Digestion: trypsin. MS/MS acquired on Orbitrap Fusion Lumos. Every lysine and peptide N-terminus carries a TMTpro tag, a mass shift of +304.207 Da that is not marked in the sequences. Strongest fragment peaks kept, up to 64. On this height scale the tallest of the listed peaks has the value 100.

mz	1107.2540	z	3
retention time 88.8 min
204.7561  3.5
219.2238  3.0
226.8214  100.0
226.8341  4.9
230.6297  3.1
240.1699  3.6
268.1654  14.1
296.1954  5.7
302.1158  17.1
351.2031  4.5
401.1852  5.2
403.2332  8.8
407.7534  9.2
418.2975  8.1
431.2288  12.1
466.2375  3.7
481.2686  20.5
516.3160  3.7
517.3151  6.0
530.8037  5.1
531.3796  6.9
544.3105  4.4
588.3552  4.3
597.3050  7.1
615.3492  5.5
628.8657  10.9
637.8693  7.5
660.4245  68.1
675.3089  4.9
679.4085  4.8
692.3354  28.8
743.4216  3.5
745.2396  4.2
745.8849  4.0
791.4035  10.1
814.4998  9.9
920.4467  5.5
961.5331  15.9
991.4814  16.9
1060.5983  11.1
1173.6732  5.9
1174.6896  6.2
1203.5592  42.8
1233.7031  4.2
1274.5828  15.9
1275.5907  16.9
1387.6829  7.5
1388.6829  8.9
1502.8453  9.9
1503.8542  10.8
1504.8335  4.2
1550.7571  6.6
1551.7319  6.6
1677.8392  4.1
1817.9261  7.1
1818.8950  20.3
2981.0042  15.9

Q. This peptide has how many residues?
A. Its length is 27 residues.

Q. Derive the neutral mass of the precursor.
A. Neutral mass: 3318.740 Da; formula: (m/z − 1.00728) × 3.

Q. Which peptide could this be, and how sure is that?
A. ILEPGM[Oxidation]VLTVEPGLYIAPDAEVPEQYR
Assignment confidence: high, 99%

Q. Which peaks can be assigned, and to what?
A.
int. PGL 268.17
int. PGM[Oxidation] 302.12
int. PGM[Oxidation]V 401.19
b1 418.30
int. PGLY 431.23
y3 466.24
b2 531.38
int. PGLYI 544.31
int. PGLYIA 615.35
b3 660.42
y5-NH3 675.31
y5 692.34
y6 791.40
b5 814.50
y7 920.45
b6 961.53
y8 991.48
b7 1060.60
b8 1173.67
y10 1203.56
y12 1387.68
y12 13C 1388.68
b11 1502.85
b11 13C 1503.85
y13 1550.76

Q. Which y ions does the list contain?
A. y3, y5, y6, y7, y8, y10, y12 and y13.

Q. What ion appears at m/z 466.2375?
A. m/z 466.2375 corresponds to y3, i.e. the last 3 residues (QYR), charge 1+.

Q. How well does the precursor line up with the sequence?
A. By calculation the m/z is 1107.2534, which means an error of +0.6 ppm.

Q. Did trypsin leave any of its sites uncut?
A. It has none.